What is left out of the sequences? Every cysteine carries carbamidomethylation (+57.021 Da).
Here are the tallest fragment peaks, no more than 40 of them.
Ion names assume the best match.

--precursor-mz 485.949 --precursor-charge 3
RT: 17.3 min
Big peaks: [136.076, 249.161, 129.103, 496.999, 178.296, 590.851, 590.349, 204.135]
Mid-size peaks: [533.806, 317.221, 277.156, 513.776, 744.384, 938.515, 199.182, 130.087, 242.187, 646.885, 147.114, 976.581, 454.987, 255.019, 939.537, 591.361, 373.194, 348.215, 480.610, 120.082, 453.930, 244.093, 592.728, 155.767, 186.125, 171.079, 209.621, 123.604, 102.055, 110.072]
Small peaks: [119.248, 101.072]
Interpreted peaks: y(1) (147.114) | y(2) (204.135) | y(3) (317.221) | y(6)^2+ (348.215) | y(8) (938.515) | y(9)^2+ (533.806) | y(10)^2+ (590.349) | y(11)^2+ (646.885) | b(2) (277.156) | b(8)^2+ (513.776) | y(1)-H2O (129.103) | y(1)-NH3 (130.087) | y(2)-H2O (186.125) | a(2) (249.161) | int. LK (242.187) | int. QD (244.093) | imm Q (101.072) | imm H (110.072) | imm Y (136.076) | y(10)^2+ iso1 (590.851)
Peptide call: YILKQDHQILGK
Posterior probability: 0.99
Mods: none
Elemental formula: C67H110N18O18
Intensity explained: 68%
Cleavages seen: 9 of 11
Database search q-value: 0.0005
Precursor neutral mass: 1454.825 Da

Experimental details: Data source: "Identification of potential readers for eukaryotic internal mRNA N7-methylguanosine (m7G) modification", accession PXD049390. Sample source (organism): Homo sapiens. Recorded for this sample: strain: HepG2; material: cell lysate; extract: biotinylated RNA probe streptavidin pull-down; fraction: gel band 06. The proteins underwent trypsin digestion. Mass spectrometer: Orbitrap Fusion Lumos.